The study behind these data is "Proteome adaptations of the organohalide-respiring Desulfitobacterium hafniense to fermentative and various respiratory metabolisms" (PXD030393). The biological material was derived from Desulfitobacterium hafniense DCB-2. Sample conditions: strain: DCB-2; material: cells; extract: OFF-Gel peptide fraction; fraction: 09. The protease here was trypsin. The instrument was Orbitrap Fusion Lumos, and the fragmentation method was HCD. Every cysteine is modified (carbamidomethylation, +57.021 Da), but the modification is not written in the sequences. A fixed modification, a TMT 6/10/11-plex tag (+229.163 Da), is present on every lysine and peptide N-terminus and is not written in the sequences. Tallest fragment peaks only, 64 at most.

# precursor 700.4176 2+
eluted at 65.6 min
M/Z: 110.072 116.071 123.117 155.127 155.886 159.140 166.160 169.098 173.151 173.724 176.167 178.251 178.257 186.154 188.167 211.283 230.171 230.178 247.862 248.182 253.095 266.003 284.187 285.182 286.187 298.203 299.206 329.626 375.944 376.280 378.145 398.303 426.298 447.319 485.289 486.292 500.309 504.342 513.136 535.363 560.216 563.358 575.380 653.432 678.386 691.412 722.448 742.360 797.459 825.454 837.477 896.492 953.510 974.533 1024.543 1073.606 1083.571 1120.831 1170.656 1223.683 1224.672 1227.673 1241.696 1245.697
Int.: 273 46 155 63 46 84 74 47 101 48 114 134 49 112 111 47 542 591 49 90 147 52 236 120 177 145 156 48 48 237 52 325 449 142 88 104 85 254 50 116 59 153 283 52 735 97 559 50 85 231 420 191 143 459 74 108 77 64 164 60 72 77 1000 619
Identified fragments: 376.280 y1 +K | 447.319 y2 +A | 504.342 y3 +G | 575.380 y4 +A | 722.448 y5 +F | 837.477 y6 +D | 974.533 y7 +H | 1073.606 y8 +V | 426.298 b2 +PV | 563.358 b3 +H | 678.386 b4 +D | 825.454 b5 +F | 896.492 b6 +A | 953.510 b7 +G | 1024.543 b8 +A | 398.303 a2 | 535.363 a3 | 797.459 a5 | 691.412 p-H2O 2+ | 253.095 HD internal | 110.072 H immonium | 230.171 tag ion
Best match: PVHDFAGAK (90%)
PTMs: only the fixed ones | Elemental formula: C59[13C]8H104N14[15N]2O16 | Theoretical neutral mass: 1398.8025 Da | Backbone bonds with an ion: 8 of 8 | Protein: 3-chloro-4-hydroxyphenylacetate reductive dehalogenase (cprA, P81594) | Protein positions: 61-69